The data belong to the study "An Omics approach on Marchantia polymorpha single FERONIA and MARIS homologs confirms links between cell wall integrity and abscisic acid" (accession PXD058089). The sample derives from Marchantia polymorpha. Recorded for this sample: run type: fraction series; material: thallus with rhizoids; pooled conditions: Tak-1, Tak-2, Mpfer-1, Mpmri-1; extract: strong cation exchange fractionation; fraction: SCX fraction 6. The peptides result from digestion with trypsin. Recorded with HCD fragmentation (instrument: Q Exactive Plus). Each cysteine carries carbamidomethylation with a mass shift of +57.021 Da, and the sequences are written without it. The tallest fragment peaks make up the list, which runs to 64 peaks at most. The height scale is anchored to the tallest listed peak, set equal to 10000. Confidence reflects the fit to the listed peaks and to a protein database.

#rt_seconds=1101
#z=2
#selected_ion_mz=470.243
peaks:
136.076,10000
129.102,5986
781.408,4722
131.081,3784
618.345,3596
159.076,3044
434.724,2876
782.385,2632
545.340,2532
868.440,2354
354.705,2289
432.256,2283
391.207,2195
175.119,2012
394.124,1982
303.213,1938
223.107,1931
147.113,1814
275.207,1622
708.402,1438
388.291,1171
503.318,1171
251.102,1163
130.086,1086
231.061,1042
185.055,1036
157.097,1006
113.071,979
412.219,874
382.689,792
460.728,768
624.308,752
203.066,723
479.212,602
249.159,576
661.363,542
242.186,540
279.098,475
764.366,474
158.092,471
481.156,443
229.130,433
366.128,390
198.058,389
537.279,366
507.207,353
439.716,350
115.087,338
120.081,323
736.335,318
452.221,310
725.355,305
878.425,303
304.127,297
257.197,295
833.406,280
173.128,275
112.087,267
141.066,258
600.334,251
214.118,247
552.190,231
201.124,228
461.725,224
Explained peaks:
147.113: y1
275.207: y2
388.291: y3
503.318: y4
618.345: y5
781.408: y6
391.207: y6++
868.440: y7
434.724: y7++
159.076: b2
552.190: b5
129.102: y1-H2O
130.086: y1-NH3
257.197: y2-H2O
600.334: y5-H2O
141.066: b2-H2O
304.127: b3-H2O
131.081: a2
461.725: prec-NH3++
203.066: internal-DD-CO
223.107: internal-SY-CO
231.061: internal-DD
242.186: internal-IK
251.102: internal-SY
279.098: internal-YD
366.128: internal-SYD
394.124: internal-YDD
481.156: internal-SYDD
507.207: internal-YDDI
136.076: Y immonium
Leading candidate: ASYDDIKK
Confidence: confident, 99%
Modified residues: none
Precursor neutral mass: 938.471 Da
Order taken from the database: none